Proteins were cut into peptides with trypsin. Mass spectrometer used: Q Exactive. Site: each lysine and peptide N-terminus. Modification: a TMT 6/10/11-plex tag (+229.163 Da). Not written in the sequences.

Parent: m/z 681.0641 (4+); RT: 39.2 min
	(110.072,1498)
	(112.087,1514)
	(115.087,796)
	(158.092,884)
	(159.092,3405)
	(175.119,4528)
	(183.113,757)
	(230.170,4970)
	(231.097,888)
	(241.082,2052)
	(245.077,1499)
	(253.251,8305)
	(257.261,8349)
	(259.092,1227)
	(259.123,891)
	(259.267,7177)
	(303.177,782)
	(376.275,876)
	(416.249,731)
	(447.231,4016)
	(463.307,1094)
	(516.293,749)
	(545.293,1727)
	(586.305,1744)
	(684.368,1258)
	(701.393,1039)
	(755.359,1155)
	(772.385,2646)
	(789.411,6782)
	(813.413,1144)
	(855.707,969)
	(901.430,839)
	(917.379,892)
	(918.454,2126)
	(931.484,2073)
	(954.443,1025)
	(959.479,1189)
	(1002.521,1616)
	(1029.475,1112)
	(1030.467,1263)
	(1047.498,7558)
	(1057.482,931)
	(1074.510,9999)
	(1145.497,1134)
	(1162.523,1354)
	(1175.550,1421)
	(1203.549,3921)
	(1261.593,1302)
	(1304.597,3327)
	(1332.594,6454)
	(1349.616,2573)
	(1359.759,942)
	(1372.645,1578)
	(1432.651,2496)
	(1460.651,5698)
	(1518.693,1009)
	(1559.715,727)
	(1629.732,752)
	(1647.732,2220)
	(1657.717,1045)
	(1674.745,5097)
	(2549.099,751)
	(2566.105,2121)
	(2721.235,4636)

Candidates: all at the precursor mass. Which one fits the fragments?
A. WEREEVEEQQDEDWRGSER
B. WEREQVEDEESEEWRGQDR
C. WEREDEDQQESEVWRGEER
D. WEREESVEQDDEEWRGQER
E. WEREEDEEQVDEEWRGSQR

Answer: E

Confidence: 0.99
Ions assigned: 112.09 immonium R-NH3, 158.09 y1-NH3+, 159.09 immonium W, 175.12 y1+, 230.17 whole tag, 231.10 int(EE-CO), 241.08 int(EE-H2O), 245.08 int(ED), 259.09 int(EE), 303.18 y2+, 416.25 b1+, 447.23 y4+, 545.29 b2+, 586.31 y5-NH3+, 684.37 b3-NH3+, 701.39 b3+, 772.39 y6-NH3+, 789.41 y6+, 813.41 b4-NH3+, 901.43 y7-NH3+, 918.45 y7+, 931.48 a5+, 959.48 b5+, 1030.47 y8-NH3+, 1047.50 y8+, 1057.48 b6-NH3+, 1074.51 b6+, 1145.50 y9-NH3+, 1162.52 y9+, 1175.55 a7+, 1203.55 b7+, 1261.59 y10+, 1304.60 a8+, 1332.59 b8+, 1432.65 a9+, 1460.65 b9+, 1518.69 y12+, 1559.72 b10+, 1629.73 y13-H2O+, 1647.73 y13+, 1657.72 b11-NH3+, 1674.75 b11+, 2721.24 precursor+